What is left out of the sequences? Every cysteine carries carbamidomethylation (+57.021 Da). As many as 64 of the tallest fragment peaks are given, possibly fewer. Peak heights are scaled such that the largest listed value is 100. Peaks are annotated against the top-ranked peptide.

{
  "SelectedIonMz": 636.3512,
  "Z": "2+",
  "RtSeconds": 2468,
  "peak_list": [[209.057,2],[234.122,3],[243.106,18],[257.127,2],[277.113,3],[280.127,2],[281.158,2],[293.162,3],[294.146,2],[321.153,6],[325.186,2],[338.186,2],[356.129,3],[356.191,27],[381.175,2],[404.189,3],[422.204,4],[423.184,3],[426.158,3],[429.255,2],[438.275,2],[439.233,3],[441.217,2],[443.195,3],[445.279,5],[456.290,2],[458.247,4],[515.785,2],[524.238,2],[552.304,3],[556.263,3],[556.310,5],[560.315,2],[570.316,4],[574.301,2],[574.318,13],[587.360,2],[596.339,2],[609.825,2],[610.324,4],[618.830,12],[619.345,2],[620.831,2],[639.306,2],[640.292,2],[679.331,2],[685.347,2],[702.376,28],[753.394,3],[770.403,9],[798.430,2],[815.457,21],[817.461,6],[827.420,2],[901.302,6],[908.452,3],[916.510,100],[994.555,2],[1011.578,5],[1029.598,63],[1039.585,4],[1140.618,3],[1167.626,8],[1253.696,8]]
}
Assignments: y4 (445.279); y5 +E (574.318); y6 +Q (702.376); y7 +L (815.457); y8 +T (916.510); y9 +I (1029.598); b2 +NQ (243.106); b3 +I (356.191); b5 +TL (570.316); b7 +QE (827.420); y5-H2O (556.310); y6-NH3 (685.347); y7-NH3 (798.430); y9-H2O (1011.578); y10-NH3 (1140.618); b3-H2O (338.186); b4-H2O (439.233); b5-H2O (552.304)
Top hit: NQITLQENALK (99%)
Modifications: none
Elemental formula: C54H94N16O19
Calculated monoisotopic mass: 1270.6881 Da
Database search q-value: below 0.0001
Protein match: Outer membrane protein TolC (SAMN05444388_101684, A0A1M5H402)
Location: 211-221
Protein's organism: Flavobacterium johnsoniae
Precursor neutral mass: 1270.688 Da
Order taken from the database: N1-Q2, N8-K11

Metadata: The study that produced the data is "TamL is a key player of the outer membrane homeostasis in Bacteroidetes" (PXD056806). Species of origin: Flavobacterium johnsoniae. The sample: medium: CYE medium. The enzyme used for digestion was trypsin. Instrument used: timsTOF Pro.